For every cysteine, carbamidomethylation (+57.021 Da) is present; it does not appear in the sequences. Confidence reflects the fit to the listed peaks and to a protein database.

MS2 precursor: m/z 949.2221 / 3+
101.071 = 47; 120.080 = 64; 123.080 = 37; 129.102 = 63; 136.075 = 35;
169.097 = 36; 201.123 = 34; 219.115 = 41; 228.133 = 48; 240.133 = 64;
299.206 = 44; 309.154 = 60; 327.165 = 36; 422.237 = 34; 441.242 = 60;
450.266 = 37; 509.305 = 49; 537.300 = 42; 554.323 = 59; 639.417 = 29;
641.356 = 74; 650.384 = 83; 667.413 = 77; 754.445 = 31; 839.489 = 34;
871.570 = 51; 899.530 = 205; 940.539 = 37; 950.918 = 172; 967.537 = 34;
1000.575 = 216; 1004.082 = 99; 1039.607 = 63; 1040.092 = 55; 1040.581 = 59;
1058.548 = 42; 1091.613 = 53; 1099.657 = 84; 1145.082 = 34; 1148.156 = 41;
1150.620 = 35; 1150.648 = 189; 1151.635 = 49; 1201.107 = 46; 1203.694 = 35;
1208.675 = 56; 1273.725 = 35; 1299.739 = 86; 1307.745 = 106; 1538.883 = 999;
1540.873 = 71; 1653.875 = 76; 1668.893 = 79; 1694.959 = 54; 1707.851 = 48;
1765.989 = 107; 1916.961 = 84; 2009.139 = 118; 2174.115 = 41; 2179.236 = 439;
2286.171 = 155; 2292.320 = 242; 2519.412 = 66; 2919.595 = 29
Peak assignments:
ion	m/z
y15	1538.883
y23	2179.236
y24	2292.320
y9	1000.575
y8	899.530
y18	1765.989
b15	1307.745
y21²⁺	1004.082
y12	1299.739
y10	1099.657
y12²⁺	650.384
b7	667.413
y26	2519.412
int PAA	240.133
a2	129.102
y22²⁺	1039.607
b5	441.242
b6	554.323
y17	1694.959
int IN	228.133
b6-NH3	537.300
y8²⁺	450.266
int PAAS	327.165
int PA	169.097
b9	839.489
int SL	201.123
a7	639.417
Possible sequences:
* VGGINLLTAGALAGVPAASLVTPADVIKTR - fairly confident, 90%
Modified residues: none | Molecular formula: C127H221N35O38 | Theoretical neutral mass: 2844.6437 Da | Precursor mass error: +0.3 ppm | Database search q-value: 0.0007 | Species: Mus musculus | Observed mass: 2844.644 Da

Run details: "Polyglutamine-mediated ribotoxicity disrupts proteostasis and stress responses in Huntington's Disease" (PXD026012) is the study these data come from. The study's record names Homo sapiens and Mus musculus. Experimental condition: method: HCD, Orbitrap MS/MS peak list (MaxQuant). For digestion, trypsin was used. The software merged each recognised isotope cluster into one peak at charge 1.